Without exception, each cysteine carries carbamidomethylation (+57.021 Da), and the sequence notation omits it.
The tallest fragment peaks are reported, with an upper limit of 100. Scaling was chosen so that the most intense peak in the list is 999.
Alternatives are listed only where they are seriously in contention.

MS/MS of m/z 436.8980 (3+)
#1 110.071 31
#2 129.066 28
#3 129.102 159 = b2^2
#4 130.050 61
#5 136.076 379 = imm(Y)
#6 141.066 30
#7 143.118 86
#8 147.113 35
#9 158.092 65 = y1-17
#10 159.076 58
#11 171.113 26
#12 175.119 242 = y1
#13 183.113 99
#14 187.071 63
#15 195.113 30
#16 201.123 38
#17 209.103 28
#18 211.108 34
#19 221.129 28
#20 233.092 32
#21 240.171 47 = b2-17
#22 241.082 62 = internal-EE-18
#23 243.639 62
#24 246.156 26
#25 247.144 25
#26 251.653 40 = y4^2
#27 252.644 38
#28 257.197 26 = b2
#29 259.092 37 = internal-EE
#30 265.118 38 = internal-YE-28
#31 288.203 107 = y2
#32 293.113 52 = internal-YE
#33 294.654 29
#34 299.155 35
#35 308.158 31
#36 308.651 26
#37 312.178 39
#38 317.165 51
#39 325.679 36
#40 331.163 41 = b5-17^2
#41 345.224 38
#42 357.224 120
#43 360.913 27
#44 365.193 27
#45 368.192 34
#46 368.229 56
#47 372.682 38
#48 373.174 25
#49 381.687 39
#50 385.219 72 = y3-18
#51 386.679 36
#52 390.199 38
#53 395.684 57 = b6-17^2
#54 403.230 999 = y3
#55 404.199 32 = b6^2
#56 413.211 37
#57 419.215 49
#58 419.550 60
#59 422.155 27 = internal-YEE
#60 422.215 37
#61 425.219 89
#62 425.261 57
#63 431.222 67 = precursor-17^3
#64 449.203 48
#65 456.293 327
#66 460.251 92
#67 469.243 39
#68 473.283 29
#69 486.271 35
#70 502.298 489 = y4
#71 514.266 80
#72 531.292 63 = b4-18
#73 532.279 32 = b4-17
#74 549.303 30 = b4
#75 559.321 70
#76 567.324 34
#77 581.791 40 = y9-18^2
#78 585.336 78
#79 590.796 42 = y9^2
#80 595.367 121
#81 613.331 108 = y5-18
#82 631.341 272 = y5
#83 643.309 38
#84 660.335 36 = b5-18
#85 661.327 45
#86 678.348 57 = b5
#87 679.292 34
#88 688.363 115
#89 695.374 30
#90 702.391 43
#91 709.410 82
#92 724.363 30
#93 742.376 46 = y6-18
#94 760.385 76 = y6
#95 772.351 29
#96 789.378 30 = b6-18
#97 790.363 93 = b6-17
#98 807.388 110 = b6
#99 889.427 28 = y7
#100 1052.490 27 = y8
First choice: KKYEEEVS[Formyl]LR, 0.90
Mods: formylation on S8
Elemental formula: C57H93N15O20
Matched intensity: 55%
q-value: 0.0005
Measured neutral mass: 1307.672 Da
Residues the ladder does not order: none

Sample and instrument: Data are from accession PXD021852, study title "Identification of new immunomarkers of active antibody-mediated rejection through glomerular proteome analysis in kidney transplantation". The biological material was derived from Homo sapiens. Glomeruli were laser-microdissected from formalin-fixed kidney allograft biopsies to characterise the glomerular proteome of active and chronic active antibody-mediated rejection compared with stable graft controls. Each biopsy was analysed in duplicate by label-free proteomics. Conditions of this sample: material: laser-microdissected glomeruli from FFPE kidney allograft biopsy. The proteins underwent trypsin digestion. Instrument: Orbitrap Fusion Lumos.